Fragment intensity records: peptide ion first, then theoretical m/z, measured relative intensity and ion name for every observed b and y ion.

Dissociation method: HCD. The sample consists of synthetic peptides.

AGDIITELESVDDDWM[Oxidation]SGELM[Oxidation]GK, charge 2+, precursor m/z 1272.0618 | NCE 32
• 147.113 <6> y1
• 204.134 <20> y2
• 244.093 <68> b3
• 351.170 <46> y3
• 357.177 <100> b4
• 464.254 <42> y4
• 470.261 <30> b5
• 571.309 <28> b6
• 593.296 <8> y5
• 650.318 <29> y6
• 700.351 <62> b7
• 737.350 <61> y7
• 813.435 <39> b8
• 884.385 <18> y8
• 942.478 <21> b9
• 1070.464 <27> y9
• 1185.491 <12> y10
• 1236.543 <24> y22^2
• 1300.518 <9> y11
• 1415.545 <37> y12
• 1473.659 <10> b14
• 1601.646 <29> y14
• 1730.688 <12> y15

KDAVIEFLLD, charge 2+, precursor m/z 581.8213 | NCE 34
• 134.045 <17> y1
• 244.129 <12> b2
• 247.129 <92> y2
• 264.163 <1> b5^2
• 315.166 <4> b3
• 328.684 <6> b6^2
• 360.213 <4> y3
• 402.219 <7> b7^2
• 414.235 <15> b4
• 458.761 <2> b8^2
• 507.281 <2> y4
• 527.319 <20> b5
• 636.324 <1> y5
• 656.361 <45> b6
• 803.430 <100> b7
• 916.514 <90> b8
• 1029.598 <3> b9

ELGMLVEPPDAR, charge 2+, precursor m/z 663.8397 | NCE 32
• 175.119 <4> y1
• 243.134 <7> b2
• 246.156 <34> y2
• 300.155 <24> b3
• 361.183 <3> y3
• 431.196 <11> b4
• 458.236 <3> y4
• 544.280 <4> b5
• 555.289 <100> y5
• 643.348 <2> b6
• 684.331 <38> y6
• 772.391 <1> b7
• 783.400 <47> y7
• 869.444 <1> b8
• 896.484 <32> y8
• 1027.524 <4> y9
• 1084.546 <18> y10
• 1197.630 <1> y11

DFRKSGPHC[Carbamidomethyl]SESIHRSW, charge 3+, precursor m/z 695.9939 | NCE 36
• 293.148 <10> y4^2
• 448.230 <29> y3
• 463.236 <100> b8^2
• 543.251 <39> b9^2
• 585.289 <43> y4
• 586.767 <8> b10^2
• 651.288 <22> b11^2
• 691.352 <14> b6
• 694.804 <16> b12^2
• 698.373 <19> y5
• 751.346 <8> b13^2
• 770.341 <14> y13^2
• 785.405 <65> y6
• 914.448 <27> y7
• 925.464 <16> b8
• 1001.480 <72> y8
• 1161.511 <48> y9

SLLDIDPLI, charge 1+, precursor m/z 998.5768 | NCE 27
• 201.123 <37> b2
• 245.186 <12> y2
• 314.207 <22> b3
• 342.239 <100> y3
• 429.234 <72> b4
• 457.266 <27> y4
• 542.318 <22> b5
• 657.345 <39> b6
• 754.398 <17> b7
• 798.461 <4> y7
• 867.482 <26> b8

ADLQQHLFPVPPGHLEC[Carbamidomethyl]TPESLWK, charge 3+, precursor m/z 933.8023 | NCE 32
• 147.113 <13> y1
• 300.155 <5> b3
• 333.192 <27> y2
• 380.205 <4> y6^2
• 428.214 <5> b4
• 446.276 <4> y3
• 477.246 <4> b8^2
• 525.772 <7> b9^2
• 533.308 <8> y4
• 556.273 <6> b5
• 575.306 <1> b10^2
• 693.331 <21> b6
• 700.337 <6> y11^2
• 728.848 <3> y12^2
• 759.404 <14> y6
• 769.399 <6> b14^2
• 777.375 <13> y13^2
• 806.416 <35> b7
• 825.901 <100> y14^2
• 860.451 <5> y7
• 875.435 <2> y15^2
• 890.462 <5> b16^2
• 923.961 <3> y16^2
• 953.484 <39> b8
• 997.496 <7> y17^2
• 1020.482 <8> y8
• 1050.537 <5> b9
• 1149.605 <38> b10
• 1177.565 <3> b21^2
• 1234.107 <2> b22^2
• 1262.609 <8> y10
• 1364.681 <5> y23^2
• 1399.667 <2> y11
• 1400.732 <5> b13
• 1456.689 <3> y12
• 1553.742 <9> y13
• 1650.794 <7> y14

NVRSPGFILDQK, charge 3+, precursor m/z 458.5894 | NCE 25
• 147.113 <3> y1
• 185.614 <1> b3^2
• 214.119 <4> b2
• 229.130 <1> b4^2
• 252.145 <6> y4^2
• 275.171 <25> y2
• 277.656 <1> b5^2
• 306.167 <5> b6^2
• 308.687 <15> y5^2
• 370.220 <2> b3
• 379.701 <15> b7^2
• 382.221 <4> y6^2
• 390.198 <25> y3
• 436.243 <5> b8^2
• 457.252 <4> b4
• 459.258 <3> y8^2
• 492.785 <1> b9^2
• 502.774 <1> y9^2
• 503.282 <100> y4
• 550.298 <1> b10^2
• 554.305 <1> b5
• 580.825 <37> y10^2
• 611.326 <38> b6
• 616.366 <43> y5
• 630.359 <10> y11^2
• 758.394 <76> b7
• 763.435 <7> y6
• 820.456 <6> y7
• 871.478 <11> b8
• 917.509 <1> y8
• 1004.541 <1> y9

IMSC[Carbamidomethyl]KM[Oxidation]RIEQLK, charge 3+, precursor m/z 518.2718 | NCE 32
• 147.113 <16> y1
• 245.132 <11> b2
• 260.197 <6> y2
• 332.164 <1> b3
• 388.255 <3> y3
• 467.263 <2> y7^2
• 517.298 <3> y4
• 531.310 <4> y8^2
• 583.280 <1> b9^2
• 611.326 <7> y9^2
• 647.309 <10> b10^2
• 654.842 <100> y10^2
• 703.851 <3> b11^2
• 720.362 <78> y11^2
• 786.483 <1> y6
• 923.426 <1> b7
• 933.519 <1> y7